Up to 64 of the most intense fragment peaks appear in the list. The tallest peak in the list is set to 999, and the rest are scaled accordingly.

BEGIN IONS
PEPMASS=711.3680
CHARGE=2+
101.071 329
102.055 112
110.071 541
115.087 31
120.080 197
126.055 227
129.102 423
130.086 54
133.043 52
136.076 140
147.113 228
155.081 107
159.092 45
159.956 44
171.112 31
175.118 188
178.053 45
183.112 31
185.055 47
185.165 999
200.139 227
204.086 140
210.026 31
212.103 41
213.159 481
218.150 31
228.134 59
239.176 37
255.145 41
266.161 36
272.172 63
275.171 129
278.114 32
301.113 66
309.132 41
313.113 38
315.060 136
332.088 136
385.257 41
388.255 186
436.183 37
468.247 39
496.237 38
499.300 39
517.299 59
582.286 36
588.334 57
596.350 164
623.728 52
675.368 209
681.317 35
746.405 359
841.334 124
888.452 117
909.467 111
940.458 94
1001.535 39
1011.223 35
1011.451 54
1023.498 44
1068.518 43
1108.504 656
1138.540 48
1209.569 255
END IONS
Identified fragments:
- 147.11: y1
- 218.15: y2
- 275.17: y3
- 388.26: y4
- 517.30: y5
- 588.33: y6
- 675.37: y7
- 746.41: y8
- 909.47: y9
- 1138.54: y11
- 1209.57: y12
- 213.16: b2
- 129.10: y1-H2O
- 130.09: y1-NH3
- 200.14: y2-H2O
- 496.24: b5-NH3
- 185.17: a2
- 301.11: int(ADN)
- 436.18: int(NYAS)
- 102.06: imm. E
- 136.08: imm. Y
Putative peptide: LVADNYASAELGAK
Chance of being right: 99%
Also possible: n/a
Modifications: none
Theoretical neutral mass: 1420.7198 Da
Intensity explained: 49%
Bonds covered: 11 of 13
Protein: Retinol-binding protein 3 (RBP3, P10745)
Location: 947-960
Species: Homo sapiens

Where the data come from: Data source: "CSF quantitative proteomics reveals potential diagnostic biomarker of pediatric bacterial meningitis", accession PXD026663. organism=Homo sapiens. Experimental condition: material: cerebrospinal fluid. The peptides result from digestion with trypsin. Source instrument: Q Exactive. Processing: isotope clusters collapsed and converted to charge 1; other peaks left as measured.